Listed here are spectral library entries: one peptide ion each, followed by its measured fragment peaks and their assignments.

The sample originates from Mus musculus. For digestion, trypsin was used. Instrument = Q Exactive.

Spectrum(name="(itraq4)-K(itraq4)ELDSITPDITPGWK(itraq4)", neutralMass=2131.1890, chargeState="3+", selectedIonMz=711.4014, mz=[110.071, 120.081, 130.065, 136.076, 145.108, 159.092, 163.118, 175.119, 185.092, 213.087, 228.182, 258.193, 274.188, 278.150, 291.215, 296.160, 301.199, 308.172, 314.134, 316.188, 326.171, 327.130, 361.183, 386.288, 387.734, 388.267, 402.247, 404.299, 414.283, 417.252, 422.246, 431.250, 445.289, 464.305, 473.794, 477.295, 479.279, 500.283, 526.285, 526.788, 528.326, 534.315, 546.350, 554.797, 555.299, 590.334, 590.836, 604.336, 604.834, 630.400, 631.369, 654.370, 663.397, 691.390, 732.419, 774.462, 817.452, 819.450, 843.482, 861.496, 956.568, 1057.601, 1060.563, 1276.652], intensity=[34, 19, 8, 30, 44, 32, 13, 25, 11, 48, 12, 8, 7, 13, 86, 8, 9, 8, 10, 9, 12, 8, 12, 8, 39, 40, 8, 8, 15, 8, 15, 40, 17, 11, 11, 24, 7, 23, 8, 23, 24, 30, 9, 18, 52, 11, 53, 15, 41, 16, 100, 9, 8, 13, 15, 35, 11, 26, 21, 19, 8, 16, 28, 15], ann=["", "", "", "", "tag ion", "imm W", "", "", "", "", "", "", "y1-NH3", "", "y1", "", "", "", "internal TPD", "y4 2+", "internal PDI", "", "", "", "b4 2+", "", "", "", "", "", "b5-H2O 2+", "b5 2+", "", "", "", "y2", "b6-NH3 2+", "", "", "", "", "y3", "b2", "", "", "", "", "", "", "", "y4", "", "", "", "y5", "b4", "", "b13-H2O 2+", "b5-H2O", "b5", "b6-H2O", "", "", ""])
How sure: confident

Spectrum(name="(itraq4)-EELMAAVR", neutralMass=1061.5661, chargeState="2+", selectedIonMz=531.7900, mz=[104.053, 110.071, 145.108, 158.093, 175.119, 215.139, 245.124, 246.157, 257.161, 260.136, 262.151, 274.122, 274.152, 291.215, 298.176, 327.670, 328.198, 341.668, 344.194, 345.225, 361.219, 372.177, 375.164, 375.200, 387.235, 403.195, 404.299, 406.242, 409.208, 416.261, 427.221, 470.274, 474.303, 488.248, 488.285, 516.280, 519.327, 522.820, 545.268, 547.304, 553.311, 556.322, 571.321, 575.352, 589.332, 634.354, 647.320, 654.334, 658.389, 660.387, 676.399, 679.358, 682.328, 684.405, 702.416, 718.357, 733.451, 779.428, 789.423, 789.485, 874.499, 900.515, 918.469, 918.528], intensity=[11, 46, 36, 21, 100, 9, 17, 50, 12, 14, 7, 7, 82, 71, 13, 45, 7, 26, 7, 9, 7, 10, 10, 8, 13, 29, 26, 18, 6, 17, 8, 8, 10, 15, 13, 38, 18, 12, 33, 27, 9, 10, 24, 24, 17, 11, 28, 13, 7, 39, 55, 15, 12, 14, 8, 37, 8, 6, 38, 52, 8, 13, 69, 76], ann=["imm M", "", "tag ion", "y1-NH3", "y1", "", "", "a1", "y2-NH3", "", "", "internal MAA", "b1", "", "", "", "y3-NH3", "", "", "y3", "", "", "", "a2", "", "b2", "", "", "", "y4", "", "", "", "", "a3", "b3", "", "", "", "y5", "", "", "", "", "", "", "b4", "", "", "y6", "", "", "", "", "", "b5", "", "", "y7", "", "", "", "", ""])
How sure: confident